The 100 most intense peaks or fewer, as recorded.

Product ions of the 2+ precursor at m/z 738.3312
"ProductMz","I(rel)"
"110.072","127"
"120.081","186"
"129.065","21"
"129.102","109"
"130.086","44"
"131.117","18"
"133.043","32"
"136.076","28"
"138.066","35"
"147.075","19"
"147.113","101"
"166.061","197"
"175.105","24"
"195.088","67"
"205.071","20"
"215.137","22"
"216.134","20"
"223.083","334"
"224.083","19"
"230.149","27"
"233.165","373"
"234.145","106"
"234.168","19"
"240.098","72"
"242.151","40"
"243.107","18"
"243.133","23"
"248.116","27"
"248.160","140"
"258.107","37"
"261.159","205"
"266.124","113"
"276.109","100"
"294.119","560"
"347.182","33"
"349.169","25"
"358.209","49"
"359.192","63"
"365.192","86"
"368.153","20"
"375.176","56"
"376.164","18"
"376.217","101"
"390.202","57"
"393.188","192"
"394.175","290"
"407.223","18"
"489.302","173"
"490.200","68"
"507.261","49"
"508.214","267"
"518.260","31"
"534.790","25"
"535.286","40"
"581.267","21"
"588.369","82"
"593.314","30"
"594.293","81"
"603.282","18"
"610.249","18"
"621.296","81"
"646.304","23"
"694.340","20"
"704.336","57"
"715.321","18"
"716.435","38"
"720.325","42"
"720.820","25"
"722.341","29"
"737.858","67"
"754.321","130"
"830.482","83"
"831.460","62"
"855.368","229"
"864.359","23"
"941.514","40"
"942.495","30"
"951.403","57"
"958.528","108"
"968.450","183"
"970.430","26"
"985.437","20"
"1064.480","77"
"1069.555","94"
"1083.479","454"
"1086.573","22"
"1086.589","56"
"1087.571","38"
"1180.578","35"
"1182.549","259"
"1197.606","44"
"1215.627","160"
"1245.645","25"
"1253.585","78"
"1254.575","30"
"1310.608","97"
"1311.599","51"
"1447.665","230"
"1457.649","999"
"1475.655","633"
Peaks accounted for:
imm(H) 110.072
int. GA 129.065
y(1)-H2O 129.102
y(1)-NH3 130.086
imm(C(cam)) 133.043
a(1) 138.066
y(1) 147.113
b(1) 166.061
a(2) 195.088
b(2)-H2O 205.071
int. LT 215.137
y(2)-H2O 216.134
b(2) 223.083
b(2) isotope 224.083
y(2) 234.145
a(3) 266.124
b(3)-H2O 276.109
b(3) 294.119
a(4) 365.192
b(4)-H2O 375.176
y(3)-H2O 376.164
b(4) 393.188
y(3) 394.175
b(5)-H2O 490.200
y(4) 507.261
b(5) 508.214
y(5) 594.293
b(6)-H2O 603.282
b(6) 621.296
b(7)-H2O 704.336
b(7) 722.341
y(6) 754.321
y(7) 855.368
b(8)-H2O 864.359
b(9)-H2O 951.403
y(8) 968.450
b(10)-H2O 1064.480
y(9) 1083.479
y(10) 1182.549
y(11) 1253.585
y(12) 1310.608
precursor 1475.655
Best hit: [Formyl]-HGAVDLTC[Carbamidomethyl]SIC[Carbamidomethyl]SK
ID confidence: 0.85
Close rivals: something unlisted (0.15)
Modified residues: formylation on the N-terminus, carbamidomethylation on C8 and carbamidomethylation on C11
Mass error: -4.5 ppm
Intensity explained: 56%
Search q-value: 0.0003
Neutral mass: 1474.648 Da
Residues the ladder does not order: none

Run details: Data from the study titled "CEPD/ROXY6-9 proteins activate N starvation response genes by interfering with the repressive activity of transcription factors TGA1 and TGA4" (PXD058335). Sample species: Arabidopsis thaliana. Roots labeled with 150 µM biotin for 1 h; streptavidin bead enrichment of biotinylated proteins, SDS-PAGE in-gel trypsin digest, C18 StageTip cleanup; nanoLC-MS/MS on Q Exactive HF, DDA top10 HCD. Experimental condition: strain: Col-0; material: root; treatment: biotin 150 µM, 1 h; extract: streptavidin pull-down of biotinylated proteins. The protein sample was treated with trypsin for digestion. The experiment used Q Exactive HF as its mass spectrometer. The software merged each recognised isotope cluster into one peak at charge 1.